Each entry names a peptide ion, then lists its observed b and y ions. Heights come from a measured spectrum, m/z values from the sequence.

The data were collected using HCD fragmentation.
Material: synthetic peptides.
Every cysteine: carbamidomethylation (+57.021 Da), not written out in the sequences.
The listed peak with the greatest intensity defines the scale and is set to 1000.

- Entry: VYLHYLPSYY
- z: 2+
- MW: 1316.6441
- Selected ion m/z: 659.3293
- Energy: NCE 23
182.081 805 y1
263.139 33 b2
345.145 495 y2
376.223 5 b3
395.218 10 b6(2+)
432.177 45 y3
443.745 33 b7(2+)
487.261 63 b8(2+)
513.282 59 b4
529.229 740 y4
568.792 158 b9(2+)
642.313 34 y5
676.345 202 b5
789.429 1000 b6
805.377 7 y6
886.482 56 b7
942.436 14 y7
973.514 521 b8
1055.520 47 y8
1136.578 477 b9
1218.583 14 y9
//

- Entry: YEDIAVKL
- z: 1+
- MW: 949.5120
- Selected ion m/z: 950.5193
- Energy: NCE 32
260.197 370 y2
293.113 295 b2
359.265 162 y3
408.140 1000 b3
430.302 165 y4
521.224 206 b4
592.261 344 b5
691.330 89 b6
//

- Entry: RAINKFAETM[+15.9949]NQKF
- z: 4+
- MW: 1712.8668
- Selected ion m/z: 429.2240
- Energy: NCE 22
166.086 625 y1
228.146 88 b2
268.645 56 y4(2+)
294.181 354 y2
341.230 165 b3
342.163 136 y5(2+)
344.526 40 b9(3+)
365.722 87 b6(2+)
392.687 119 y6(2+)
393.538 234 b10(3+)
401.240 261 b7(2+)
422.240 160 y3
431.552 80 b11(3+)
455.272 204 b4
465.761 577 b8(2+)
496.250 75 y12(3+)
516.285 865 b9(2+)
536.283 1000 y4
583.367 153 b5
589.803 194 b10(2+)
646.824 176 b11(2+)
683.318 133 y5
710.854 221 b12(2+)
//